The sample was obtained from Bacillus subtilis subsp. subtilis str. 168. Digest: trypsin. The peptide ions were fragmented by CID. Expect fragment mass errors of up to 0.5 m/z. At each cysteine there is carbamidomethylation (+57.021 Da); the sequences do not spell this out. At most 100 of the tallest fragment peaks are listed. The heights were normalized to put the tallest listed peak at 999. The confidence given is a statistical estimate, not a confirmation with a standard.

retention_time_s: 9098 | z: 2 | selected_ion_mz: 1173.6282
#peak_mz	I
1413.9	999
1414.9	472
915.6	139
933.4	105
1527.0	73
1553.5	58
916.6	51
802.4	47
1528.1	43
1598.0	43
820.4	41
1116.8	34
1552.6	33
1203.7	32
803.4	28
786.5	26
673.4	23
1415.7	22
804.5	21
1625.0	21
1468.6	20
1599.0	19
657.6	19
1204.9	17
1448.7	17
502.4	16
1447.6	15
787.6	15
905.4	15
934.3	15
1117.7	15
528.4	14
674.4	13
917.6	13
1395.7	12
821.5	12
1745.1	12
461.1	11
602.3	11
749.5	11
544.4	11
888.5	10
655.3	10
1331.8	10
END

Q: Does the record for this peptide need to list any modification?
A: The answer is no.

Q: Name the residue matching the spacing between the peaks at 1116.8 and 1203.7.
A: A gap of 86.9 fits serine (S), residue mass 87.0.

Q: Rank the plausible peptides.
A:
#1 LEEETFAIPISSIIETAVIDR	0.99

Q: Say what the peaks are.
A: 1413.9 is y13 | 1414.9 is y13+i | 915.6 is b8-H2O | 933.4 is b8 | 1527.0 is y14 | 802.4 is b7-H2O | 1528.1 is y14+i | 1598.0 is y15 | 820.4 is b7 | 1116.8 is y10 | 1203.7 is y11 | 786.5 is y7-NH3 | 1599.0 is y15+i | 1204.9 is y11+i | 502.4 is y4 | 787.6 is y7-NH3+i | 934.3 is b8+i | 1117.7 is y10+i | 821.5 is b7+i